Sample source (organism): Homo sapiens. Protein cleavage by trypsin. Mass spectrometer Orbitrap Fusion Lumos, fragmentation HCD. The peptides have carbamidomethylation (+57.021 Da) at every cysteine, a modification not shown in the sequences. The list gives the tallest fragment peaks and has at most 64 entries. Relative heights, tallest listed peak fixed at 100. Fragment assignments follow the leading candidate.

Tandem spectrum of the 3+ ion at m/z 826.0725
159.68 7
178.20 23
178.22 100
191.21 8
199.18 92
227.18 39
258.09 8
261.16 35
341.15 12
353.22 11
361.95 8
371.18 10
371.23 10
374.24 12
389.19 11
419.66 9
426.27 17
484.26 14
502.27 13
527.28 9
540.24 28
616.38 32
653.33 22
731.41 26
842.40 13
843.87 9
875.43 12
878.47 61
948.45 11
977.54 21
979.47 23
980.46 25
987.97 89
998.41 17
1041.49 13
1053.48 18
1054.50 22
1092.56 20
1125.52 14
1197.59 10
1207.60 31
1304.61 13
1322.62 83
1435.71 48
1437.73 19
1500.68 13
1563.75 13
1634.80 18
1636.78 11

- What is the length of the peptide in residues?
  The peptide is 21 residues long.

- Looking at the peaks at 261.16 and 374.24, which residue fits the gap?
  A gap of 113.08 fits leucine or isoleucine (L/I), residue mass 113.08.

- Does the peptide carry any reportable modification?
  Yes. The peptide carries the following: a diglycine remnant of ubiquitin on K18.

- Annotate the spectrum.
  199.18 -> a2 | 227.18 -> b2 | 261.16 -> y2 | 341.15 -> int(PEN) | 353.22 -> b4-H2O | 371.23 -> b4 | 374.24 -> y3 | 389.19 -> int(LGSM) | 484.26 -> b5-H2O | 502.27 -> b5 | 540.24 -> int(PENAQ) | 616.38 -> y4 | 653.33 -> int(PENAQI) | 731.41 -> y5 | 842.40 -> b8 | 878.47 -> y6 | 977.54 -> y7 | 979.47 -> y16-NH3++ | 987.97 -> y16++ | 1041.49 -> b10 | 1053.48 -> y17++ | 1092.56 -> y8 | 1125.52 -> y19++ | 1207.60 -> y9 | 1304.61 -> y10-H2O | 1322.62 -> y10 | 1435.71 -> y11 | 1563.75 -> y12 | 1634.80 -> y13

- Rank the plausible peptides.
  LLGSMPENAQIDDDVFDK[GG]INK
Confidence: secure, 99%